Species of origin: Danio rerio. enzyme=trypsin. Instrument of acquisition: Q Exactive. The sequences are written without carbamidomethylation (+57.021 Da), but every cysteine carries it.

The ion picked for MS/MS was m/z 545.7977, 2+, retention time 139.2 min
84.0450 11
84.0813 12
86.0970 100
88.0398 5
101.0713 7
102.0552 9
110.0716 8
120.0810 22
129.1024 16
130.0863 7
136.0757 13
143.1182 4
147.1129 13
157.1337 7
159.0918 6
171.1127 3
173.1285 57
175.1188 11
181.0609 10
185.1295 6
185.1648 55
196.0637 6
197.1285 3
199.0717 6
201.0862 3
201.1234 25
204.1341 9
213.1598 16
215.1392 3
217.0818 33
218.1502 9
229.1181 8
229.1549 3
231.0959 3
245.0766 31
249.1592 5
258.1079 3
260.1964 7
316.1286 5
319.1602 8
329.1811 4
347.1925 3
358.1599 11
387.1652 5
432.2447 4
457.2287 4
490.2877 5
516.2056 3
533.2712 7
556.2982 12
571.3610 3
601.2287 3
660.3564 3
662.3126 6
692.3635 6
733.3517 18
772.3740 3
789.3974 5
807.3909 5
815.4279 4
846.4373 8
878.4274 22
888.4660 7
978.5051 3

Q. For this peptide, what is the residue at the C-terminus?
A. Lysine, K.

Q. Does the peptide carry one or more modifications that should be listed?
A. Negative.

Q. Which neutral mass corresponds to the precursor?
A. Result 1089.581 Da; calc: (m/z − 1.00728) × 2.

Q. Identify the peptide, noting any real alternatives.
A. LVADAMTELK [90%]

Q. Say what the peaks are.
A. 84.0450 -> E-H2O immonium; 84.0813 -> K-NH3 immonium; 86.0970 -> L/I immonium; 88.0398 -> D immonium; 102.0552 -> E immonium; 129.1024 -> y1-H2O; 130.0863 -> y1-NH3; 147.1129 -> y1; 185.1648 -> a2; 213.1598 -> b2; 258.1079 -> ADA internal; 260.1964 -> y2; 490.2877 -> y4; 692.3635 -> y6; 807.3909 -> y7; 878.4274 -> y8
Likely interfering peptide: DEIAEWEAK (2+), giving 218.1502 -> y2; 245.0766 -> b2; 347.1925 -> y3; 358.1599 -> b3; 533.2712 -> y4; 662.3126 -> y5; 733.3517 -> y6; 846.4373 -> y7